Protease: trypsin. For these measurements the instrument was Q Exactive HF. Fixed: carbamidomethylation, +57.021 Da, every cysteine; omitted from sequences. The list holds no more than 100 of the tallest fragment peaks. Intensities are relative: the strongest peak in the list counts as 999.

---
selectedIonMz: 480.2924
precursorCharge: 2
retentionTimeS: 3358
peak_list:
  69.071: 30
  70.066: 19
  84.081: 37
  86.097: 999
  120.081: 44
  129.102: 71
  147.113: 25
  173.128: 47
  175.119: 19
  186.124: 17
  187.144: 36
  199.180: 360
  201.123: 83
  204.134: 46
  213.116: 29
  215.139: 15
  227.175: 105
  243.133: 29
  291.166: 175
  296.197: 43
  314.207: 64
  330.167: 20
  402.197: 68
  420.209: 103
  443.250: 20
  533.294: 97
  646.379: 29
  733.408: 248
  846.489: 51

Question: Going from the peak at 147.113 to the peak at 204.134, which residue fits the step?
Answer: Gap of 57.021 observed, consistent with residue mass 57.021 for glycine (G).

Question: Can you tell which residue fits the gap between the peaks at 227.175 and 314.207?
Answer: Subtraction gives 87.032, which matches the residue mass of serine (S) (87.032).

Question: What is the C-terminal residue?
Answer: K, that is, lysine.

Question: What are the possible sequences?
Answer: ILSLIESGK
Confidence in the match: secure, 99%

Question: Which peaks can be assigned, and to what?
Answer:
147.113 → y1
204.134 → y2
291.166 → y3
420.209 → y4
533.294 → y5
646.379 → y6
733.408 → y7
846.489 → y8
227.175 → b2
314.207 → b3
129.102 → y1-H2O
186.124 → y2-H2O
402.197 → y4-H2O
296.197 → b3-H2O
199.180 → a2
173.128 → LS-CO internal
201.123 → LS internal
215.139 → IE-CO internal
243.133 → IE internal
330.167 → IES internal
443.250 → SLIE internal
84.081 → Imm-K-NH3
86.097 → Imm-L/I

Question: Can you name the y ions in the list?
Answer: y1, y2, y3, y4, y5, y6, y7 and y8.

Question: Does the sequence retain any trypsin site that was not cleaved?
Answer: Missed sites: 0.

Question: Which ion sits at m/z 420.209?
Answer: It is y4 at m/z 420.209: the last 4 residues (ESGK), charge 1+.

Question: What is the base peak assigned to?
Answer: Ion: Imm-L/I. m/z: 86.097. Corresponds to the immonium ion of leucine or isoleucine.